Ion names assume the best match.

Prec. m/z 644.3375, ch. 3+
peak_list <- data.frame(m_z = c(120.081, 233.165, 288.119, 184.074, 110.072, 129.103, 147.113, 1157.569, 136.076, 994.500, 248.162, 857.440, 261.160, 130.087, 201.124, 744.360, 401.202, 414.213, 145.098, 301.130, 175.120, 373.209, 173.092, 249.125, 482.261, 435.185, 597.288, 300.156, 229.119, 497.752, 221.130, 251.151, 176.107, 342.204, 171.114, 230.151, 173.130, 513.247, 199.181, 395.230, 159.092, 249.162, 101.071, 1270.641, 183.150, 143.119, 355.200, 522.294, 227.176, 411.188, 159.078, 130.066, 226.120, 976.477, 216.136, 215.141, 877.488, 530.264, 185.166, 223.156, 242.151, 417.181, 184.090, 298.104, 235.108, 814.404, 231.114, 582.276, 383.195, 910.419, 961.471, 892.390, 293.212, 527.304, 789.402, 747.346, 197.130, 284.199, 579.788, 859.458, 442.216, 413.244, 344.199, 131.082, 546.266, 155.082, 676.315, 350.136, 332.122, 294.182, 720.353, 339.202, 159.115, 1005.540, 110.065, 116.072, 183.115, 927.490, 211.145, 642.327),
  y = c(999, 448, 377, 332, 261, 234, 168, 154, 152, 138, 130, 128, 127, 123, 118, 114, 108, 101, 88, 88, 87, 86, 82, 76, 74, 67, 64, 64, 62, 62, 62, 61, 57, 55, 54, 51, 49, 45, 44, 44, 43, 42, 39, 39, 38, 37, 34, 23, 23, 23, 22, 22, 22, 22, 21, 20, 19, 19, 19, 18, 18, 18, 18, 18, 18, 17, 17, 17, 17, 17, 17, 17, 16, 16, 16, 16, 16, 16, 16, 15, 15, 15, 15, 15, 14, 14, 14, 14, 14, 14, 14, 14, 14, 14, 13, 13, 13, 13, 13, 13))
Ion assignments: y1 +K = 147.11, y2 +T = 248.16, y3 +F = 395.23, y4 +S = 482.26, y5 +D = 597.29, y6 +F = 744.36, y7 +L = 857.44, y8 +H = 994.50, y8^2 = 497.75, y9 +Y = 1157.57, y10 +I = 1270.64, b2 +IF = 261.16, y1-18 = 129.10, y1-17 = 130.09, y2-18 = 230.15, y2-17^2 = 116.07, b3-18 = 344.20, b5-18 = 530.26, a2 = 233.17, internal-TA-28 = 145.10, internal-TA-18 = 155.08, internal-TA = 173.09, internal-II-28 = 199.18, internal-DI-28 = 201.12, internal-FT-28 = 221.13, internal-HL-28 = 223.16, internal-II = 227.18, internal-DI = 229.12, internal-FT-18 = 231.11, internal-SF = 235.11, internal-FT = 249.13, internal-HL = 251.15, internal-TAD = 288.12, internal-ADI = 300.16, internal-YH = 301.13, internal-FDS-18 = 332.12, internal-DII = 342.20, internal-FDS = 350.14, internal-TADI = 401.20, internal-IYH = 414.21, internal-FTAD = 435.19, internal-HLFD = 513.25, immonium H = 110.07, immonium F = 120.08, immonium Y = 136.08
Peptide call: IFTADIIYHLFDSFTK
Probability: 0.99
Mods: none | Calculated monoisotopic mass: 1929.9877 Da | Mass error: +1.6 ppm | Bonds covered: 11 of 15 | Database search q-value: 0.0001 | From protein: Eukaryotic translation initiation factor 5B (NCU05270, Q7S829) | Precursor neutral mass: 1929.991 Da | Residues whose order the peaks leave open: I1-F2, T3-I6

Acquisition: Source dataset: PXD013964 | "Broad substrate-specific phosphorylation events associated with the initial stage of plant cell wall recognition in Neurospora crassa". This one is from Neurospora crassa. The sample: strain: FGSC 2489; genotype: wild type; medium: Vogel's salts, pre-grown on 2% sucrose; treatment: D-xylose; dose: 2 mM; time: 2 minute. Protease for the digest: trypsin. Acquisition was done on Q Exactive.